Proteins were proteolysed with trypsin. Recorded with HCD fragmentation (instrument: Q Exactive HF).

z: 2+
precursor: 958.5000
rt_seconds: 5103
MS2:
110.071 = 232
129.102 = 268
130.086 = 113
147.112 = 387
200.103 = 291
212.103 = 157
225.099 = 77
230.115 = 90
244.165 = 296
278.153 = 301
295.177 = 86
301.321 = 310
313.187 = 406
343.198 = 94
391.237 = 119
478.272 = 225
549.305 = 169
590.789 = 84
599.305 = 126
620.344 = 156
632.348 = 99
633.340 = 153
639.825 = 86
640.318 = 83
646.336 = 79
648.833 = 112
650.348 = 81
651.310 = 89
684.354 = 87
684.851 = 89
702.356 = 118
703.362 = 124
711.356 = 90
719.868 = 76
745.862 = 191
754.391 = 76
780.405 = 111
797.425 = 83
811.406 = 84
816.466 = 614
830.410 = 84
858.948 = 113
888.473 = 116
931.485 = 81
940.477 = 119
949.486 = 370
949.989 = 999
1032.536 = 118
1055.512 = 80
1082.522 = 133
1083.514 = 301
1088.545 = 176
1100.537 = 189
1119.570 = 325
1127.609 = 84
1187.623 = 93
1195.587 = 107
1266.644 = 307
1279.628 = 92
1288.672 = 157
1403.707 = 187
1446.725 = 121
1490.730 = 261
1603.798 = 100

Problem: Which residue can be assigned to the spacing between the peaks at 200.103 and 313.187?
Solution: The gap is 113.084, which matches leucine or isoleucine (L/I), residue mass 113.084.

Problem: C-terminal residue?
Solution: K, that is, lysine.

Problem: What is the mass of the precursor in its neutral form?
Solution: 1914.985 Da, where the mass equals 2 times (m/z − 1.00728).

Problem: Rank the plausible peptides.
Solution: QAILSHFSTDPVAASIMK (near certain)

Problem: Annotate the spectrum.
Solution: imm(H) 110.071; y(1)-H2O+ 129.102; y(1)-NH3+ 130.086; y(1)+ 147.112; b(2)+ 200.103; internal AAS-H2O 212.103; internal SH 225.099; internal AAS 230.115; y(2)+ 278.153; b(3)-H2O+ 295.177; b(3)+ 313.187; internal AASI 343.198; y(3)+ 391.237; y(4)+ 478.272; y(5)+ 549.305; b(11)-NH3++ 590.789; b(11)++ 599.305; y(6)+ 620.344; b(6)-H2O+ 632.348; b(6)-NH3+ 633.340; b(12)-H2O++ 639.825; b(12)-NH3++ 640.318; b(12)++ 648.833; b(13)++ 684.354; b(13)++ isotope 684.851; y(13)++ 702.356; b(14)-NH3++ 711.356; b(14)++ 719.868; y(14)++ 745.862; b(15)-H2O++ 754.391; b(7)-NH3+ 780.405; b(7)+ 797.425; b(16)-NH3++ 811.406; y(8)+ 816.466; y(16)++ 858.948; y(9)+ 931.485; parent-H2O++ 949.486; parent-NH3++ 949.989; y(10)+ 1032.536; b(10)-H2O+ 1082.522; b(10)-NH3+ 1083.514; b(10)+ 1100.537; y(11)+ 1119.570; y(12)+ 1266.644; b(12)-NH3+ 1279.628; y(13)+ 1403.707; y(14)+ 1490.730; y(15)+ 1603.798

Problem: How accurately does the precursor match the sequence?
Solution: Calculated m/z 958.5009 implies an error of -1.0 ppm.

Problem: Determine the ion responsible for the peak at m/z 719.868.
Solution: The signal at m/z 719.868 is annotated b(14)++: the first 14 residues (QAILSHFSTDPVAA), charge 2+.

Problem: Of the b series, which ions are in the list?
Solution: b2, b3, b7, b10, b11, b12, b13 and b14.